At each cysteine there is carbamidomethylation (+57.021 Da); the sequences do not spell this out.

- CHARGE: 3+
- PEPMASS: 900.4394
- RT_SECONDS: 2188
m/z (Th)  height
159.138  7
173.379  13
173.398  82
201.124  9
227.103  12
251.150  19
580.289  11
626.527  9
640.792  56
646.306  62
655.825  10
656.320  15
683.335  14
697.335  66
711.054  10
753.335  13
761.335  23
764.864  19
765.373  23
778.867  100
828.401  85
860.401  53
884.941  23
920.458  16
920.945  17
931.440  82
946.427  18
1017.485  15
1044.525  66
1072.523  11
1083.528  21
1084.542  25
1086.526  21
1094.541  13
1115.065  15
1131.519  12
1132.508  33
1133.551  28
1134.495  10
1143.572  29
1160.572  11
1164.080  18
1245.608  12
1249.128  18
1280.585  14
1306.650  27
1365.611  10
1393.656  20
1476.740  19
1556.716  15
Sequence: IHYDSHPMIGEIYVIAVDPEDTGK - 0.90
Mods: none | Mass error: +0.6 ppm | Intensity explained: 57% | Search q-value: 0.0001 | From protein: Mycothiol synthase (mshD3, A0A0D8FUG1) | Location: 222-245 | Taxon: Ferrimicrobium acidiphilum
What each peak is:
227.103  int. PE
251.150  b2
640.792  b11++
646.306  y6
697.335  b12++
753.335  b6
761.335  y7
778.867  b13++
828.401  b14++
860.401  y8
884.941  b15++
920.458  b16++
931.440  y9
1044.525  y10
1280.585  b11
1306.650  y12
1393.656  b12
1556.716  b13

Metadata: The biological material was derived from Ferrimicrobium acidiphilum DSM 19497. The sample: run type: fraction series; strain: DSM 19497; material: cells; fraction: basic reverse phase fraction 10. The proteins underwent trypsin digestion. Tandem mass spectra were obtained on Orbitrap Fusion by means of HCD fragmentation.